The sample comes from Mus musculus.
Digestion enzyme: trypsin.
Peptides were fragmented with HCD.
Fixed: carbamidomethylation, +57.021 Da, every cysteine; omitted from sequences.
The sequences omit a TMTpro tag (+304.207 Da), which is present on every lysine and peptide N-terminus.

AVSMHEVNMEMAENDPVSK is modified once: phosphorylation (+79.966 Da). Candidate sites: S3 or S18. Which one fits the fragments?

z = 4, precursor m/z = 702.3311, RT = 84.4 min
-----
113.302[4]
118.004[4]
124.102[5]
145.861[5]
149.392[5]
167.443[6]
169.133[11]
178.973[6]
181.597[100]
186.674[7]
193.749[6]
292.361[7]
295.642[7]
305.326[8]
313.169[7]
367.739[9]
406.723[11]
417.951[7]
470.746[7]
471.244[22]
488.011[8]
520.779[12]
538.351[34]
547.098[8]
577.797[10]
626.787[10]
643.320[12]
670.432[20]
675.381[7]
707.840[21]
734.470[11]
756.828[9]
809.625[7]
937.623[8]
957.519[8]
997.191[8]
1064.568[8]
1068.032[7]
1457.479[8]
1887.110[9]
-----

The site of modification is S3; the peptide is AVS(ph)MHEVNMEMAENDPVSK. With the modification on S3 there is a fit to y(2) at 538.351, b(8) 2+ at 626.787 and y(4) at 734.470; with it on S18 there is not.

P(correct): 99%
Assigned peaks: 367.739 (y(4) 2+), 406.723 (b(5)-H3PO4 2+), 471.244 (b(6)-H3PO4 2+), 520.779 (b(7)-H3PO4 2+), 538.351 (y(2)), 577.797 (b(8)-H3PO4 2+), 626.787 (b(8) 2+), 643.320 (b(9)-H3PO4 2+), 675.381 (b(4)-H3PO4), 707.840 (b(10)-H3PO4 2+), 734.470 (y(4)), 756.828 (b(10) 2+)